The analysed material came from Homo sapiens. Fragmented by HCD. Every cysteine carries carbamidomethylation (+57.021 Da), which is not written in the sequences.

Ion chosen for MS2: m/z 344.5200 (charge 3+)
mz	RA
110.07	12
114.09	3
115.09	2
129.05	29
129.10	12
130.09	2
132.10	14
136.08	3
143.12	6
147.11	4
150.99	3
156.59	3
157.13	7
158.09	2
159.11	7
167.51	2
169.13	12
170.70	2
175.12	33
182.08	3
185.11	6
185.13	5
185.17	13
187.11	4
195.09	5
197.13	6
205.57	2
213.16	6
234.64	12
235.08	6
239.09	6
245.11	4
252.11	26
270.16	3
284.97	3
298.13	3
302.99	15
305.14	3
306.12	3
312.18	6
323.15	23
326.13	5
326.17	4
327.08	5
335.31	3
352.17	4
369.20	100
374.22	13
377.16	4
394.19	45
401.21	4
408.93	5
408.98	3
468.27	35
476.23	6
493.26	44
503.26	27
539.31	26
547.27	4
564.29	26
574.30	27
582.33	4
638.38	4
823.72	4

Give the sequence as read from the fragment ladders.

The precursor has m/z 344.5200 and charge 3+, which gives a neutral mass of 1030.538 Da.

y ions, from the C-terminus, starting at water plus a proton (19.018):
y1 175.12: +156.10 = R
y2 312.18: +137.06 = H
y3 369.20: +57.02 = G
y4 468.27: +99.07 = V
y5 539.31: +71.04 = A
y6 638.38: +99.07 = V
Last y -> MH+ (whole peptide): 393.17 = an unresolved gap

The b-ion series, read from the N-terminus, with a start of 1.007 (one proton):
b2 252.11: +251.10 = a mass that would fit H + N
b3 323.15: +71.04 = A
b4 394.19: +71.04 = A
b5 493.26: +99.07 = V
b6 564.29: +71.03 = A

Together the steps give <251.10>AAVAVGHR, with each open stretch written as its mass.

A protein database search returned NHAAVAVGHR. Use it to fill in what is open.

The gap of 251.10 is NH, calculated 251.102.
Whole peptide: calculated 1030.542 Da, measured 1030.538.

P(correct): 90%
Peak identities: 110.07 is Imm-H | 156.59 is y2^2+ | 158.09 is y1-17 | 175.12 is y1 | 185.11 is y3^2+ | 195.09 is internal GH | 234.64 is y4^2+ | 235.08 is b2-17 | 252.11 is b2 | 270.16 is y5^2+ | 305.14 is b3-18 | 306.12 is b3-17 | 312.18 is y2 | 323.15 is b3 | 352.17 is y3-17 | 369.20 is y3 | 377.16 is b4-17 | 394.19 is b4 | 468.27 is y4 | 476.23 is b5-17 | 493.26 is b5 | 539.31 is y5 | 547.27 is b6-17 | 564.29 is b6 | 638.38 is y6